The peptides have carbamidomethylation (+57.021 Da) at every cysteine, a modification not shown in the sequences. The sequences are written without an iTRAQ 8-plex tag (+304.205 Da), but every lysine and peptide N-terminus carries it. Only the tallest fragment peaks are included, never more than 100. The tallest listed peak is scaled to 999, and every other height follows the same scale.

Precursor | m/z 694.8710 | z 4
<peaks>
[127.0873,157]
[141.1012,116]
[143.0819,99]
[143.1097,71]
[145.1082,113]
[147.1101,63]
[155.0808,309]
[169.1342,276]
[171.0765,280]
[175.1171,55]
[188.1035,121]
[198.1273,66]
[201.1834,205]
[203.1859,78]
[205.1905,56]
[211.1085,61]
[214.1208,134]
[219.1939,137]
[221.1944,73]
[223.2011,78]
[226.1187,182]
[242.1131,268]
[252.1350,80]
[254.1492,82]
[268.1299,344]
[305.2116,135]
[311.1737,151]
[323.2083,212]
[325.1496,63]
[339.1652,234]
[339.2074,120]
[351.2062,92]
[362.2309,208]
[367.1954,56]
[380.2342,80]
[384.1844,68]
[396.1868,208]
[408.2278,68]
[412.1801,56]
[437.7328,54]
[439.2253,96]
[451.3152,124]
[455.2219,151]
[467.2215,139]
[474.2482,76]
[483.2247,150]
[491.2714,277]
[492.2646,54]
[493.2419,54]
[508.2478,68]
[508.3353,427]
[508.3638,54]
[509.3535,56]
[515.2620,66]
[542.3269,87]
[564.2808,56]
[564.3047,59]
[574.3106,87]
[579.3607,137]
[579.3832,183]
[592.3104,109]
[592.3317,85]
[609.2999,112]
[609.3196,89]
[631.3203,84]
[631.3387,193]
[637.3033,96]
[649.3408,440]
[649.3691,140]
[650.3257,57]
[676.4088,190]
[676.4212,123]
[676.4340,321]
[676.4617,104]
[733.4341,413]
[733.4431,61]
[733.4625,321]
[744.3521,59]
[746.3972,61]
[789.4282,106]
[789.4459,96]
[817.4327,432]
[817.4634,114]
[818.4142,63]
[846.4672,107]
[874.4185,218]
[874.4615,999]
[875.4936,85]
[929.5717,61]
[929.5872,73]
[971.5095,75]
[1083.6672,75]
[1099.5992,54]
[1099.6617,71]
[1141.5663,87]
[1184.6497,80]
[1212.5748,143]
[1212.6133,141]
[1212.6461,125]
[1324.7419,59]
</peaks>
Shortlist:
1. GETGPAGRPGEVGPPGPPGPAGEK | probable, 85%
Elemental formula: C107[13C]14H194N34[15N]2O38
Matched intensity: 26%
Bond coverage: 10 of 23
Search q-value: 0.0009
Organism: Felis catus
Neutral mass: 2775.455 Da
Residues the ladder does not order: R8-P9, E11-E23
Annotated peaks:
int(GPA): 226.1187
int(GPP): 252.1350
int(VGP): 254.1492
tag ion: 305.2116
b1: 362.2309
y1: 451.3152
b2: 491.2714
b9 2+: 564.3047
b3-H2O: 574.3106
b3: 592.3317
b4-H2O: 631.3387
b4: 649.3408
b5: 746.3972
b6: 817.4327
b7: 874.4615
y18-H2O 2+: 971.5095
b10: 1184.6497

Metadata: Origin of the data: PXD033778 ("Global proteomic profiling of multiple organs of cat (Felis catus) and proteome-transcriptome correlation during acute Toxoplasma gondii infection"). The sample analysed here came from Felis catus. The sample: time: 7 days post-infection. Peptides were generated by digestion with trypsin. The instrument used was TripleTOF 5600.